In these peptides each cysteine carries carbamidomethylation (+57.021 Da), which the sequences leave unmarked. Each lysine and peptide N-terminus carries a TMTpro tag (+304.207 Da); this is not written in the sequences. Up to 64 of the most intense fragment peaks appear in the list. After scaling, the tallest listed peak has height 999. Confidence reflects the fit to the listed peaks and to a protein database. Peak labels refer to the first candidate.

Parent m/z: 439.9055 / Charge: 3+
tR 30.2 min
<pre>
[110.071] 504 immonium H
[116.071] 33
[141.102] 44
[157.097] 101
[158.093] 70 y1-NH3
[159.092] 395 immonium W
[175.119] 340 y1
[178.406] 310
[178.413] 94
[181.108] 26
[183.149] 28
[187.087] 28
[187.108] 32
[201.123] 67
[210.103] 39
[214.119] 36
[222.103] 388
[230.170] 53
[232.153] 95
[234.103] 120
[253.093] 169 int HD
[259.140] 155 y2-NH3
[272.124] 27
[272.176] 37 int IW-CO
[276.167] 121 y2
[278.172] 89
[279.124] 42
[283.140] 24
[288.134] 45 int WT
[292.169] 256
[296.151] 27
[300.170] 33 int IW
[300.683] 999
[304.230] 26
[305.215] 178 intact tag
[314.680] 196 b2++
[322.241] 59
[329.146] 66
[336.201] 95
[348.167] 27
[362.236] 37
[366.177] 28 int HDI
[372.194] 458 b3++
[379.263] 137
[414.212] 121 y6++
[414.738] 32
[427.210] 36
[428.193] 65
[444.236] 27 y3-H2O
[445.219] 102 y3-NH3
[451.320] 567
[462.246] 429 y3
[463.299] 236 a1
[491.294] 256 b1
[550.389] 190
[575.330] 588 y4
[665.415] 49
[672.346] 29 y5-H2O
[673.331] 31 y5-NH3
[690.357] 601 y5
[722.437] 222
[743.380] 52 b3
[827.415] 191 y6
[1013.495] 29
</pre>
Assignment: WHDIWTR
Confidence in the match: almost certain
Molecular formula: C56[13C]7H89N15[15N]2O14; Monoisotopic mass: 1316.6950 Da; Cleavages seen: 6 of 6; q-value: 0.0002; Protein's organism: Homo sapiens; Precursor neutral mass: 1316.695 Da; Order not fixed by the main ion series: none

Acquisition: Source organism: Homo sapiens. Sample conditions: strain: HCT116; material: cell lysate; extract: soluble fraction after 48-58 °C heat gradient; multiplexed treatments: water control, O-acetyl-ADP-ribose, ADP-ribose, nicotinamide, NAD, AMP (1 mM each). Enzyme: trypsin. MS2 spectra: HCD, acquired on Orbitrap Fusion Lumos.